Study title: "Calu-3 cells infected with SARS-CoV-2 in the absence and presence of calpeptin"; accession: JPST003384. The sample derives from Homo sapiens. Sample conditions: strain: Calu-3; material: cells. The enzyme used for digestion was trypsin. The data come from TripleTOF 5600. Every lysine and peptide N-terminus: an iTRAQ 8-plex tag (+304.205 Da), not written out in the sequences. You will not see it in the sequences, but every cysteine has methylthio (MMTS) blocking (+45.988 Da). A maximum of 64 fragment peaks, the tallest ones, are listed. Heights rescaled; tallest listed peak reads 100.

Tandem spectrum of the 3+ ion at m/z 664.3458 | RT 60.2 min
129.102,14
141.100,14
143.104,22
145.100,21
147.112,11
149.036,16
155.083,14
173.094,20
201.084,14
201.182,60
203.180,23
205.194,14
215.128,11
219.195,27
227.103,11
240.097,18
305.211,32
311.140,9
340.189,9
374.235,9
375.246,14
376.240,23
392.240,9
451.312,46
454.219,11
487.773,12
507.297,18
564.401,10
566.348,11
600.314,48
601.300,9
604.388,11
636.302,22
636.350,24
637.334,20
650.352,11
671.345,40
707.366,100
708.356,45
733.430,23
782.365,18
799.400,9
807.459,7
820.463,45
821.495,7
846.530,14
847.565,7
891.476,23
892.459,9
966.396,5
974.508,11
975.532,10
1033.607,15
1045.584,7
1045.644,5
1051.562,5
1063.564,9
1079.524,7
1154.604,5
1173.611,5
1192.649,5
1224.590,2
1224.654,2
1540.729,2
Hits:
- AMEALATAEQACK, 0.99
Mods: only the fixed ones; Mass error: +0.4 ppm; Explained intensity: 39%; Cleavages seen: 10 of 12; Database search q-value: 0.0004; Source protein: Ribosome-binding protein 1 (RRBP1, Q9P2E9); Taxon: Homo sapiens; Residues whose order the peaks leave open: E3-A4, T7-A8
Peak labels: whole tag (305.211), b1 (376.240), y1 (451.312), b2 (507.297), y2 (600.314), y3 (671.345), b4 (707.366), y4-NH3 (782.365), y4 (799.400), b5 (820.463), b6 (891.476), b7-H2O (974.508), b8-H2O (1045.584), b8 (1063.564), b12 (1540.729)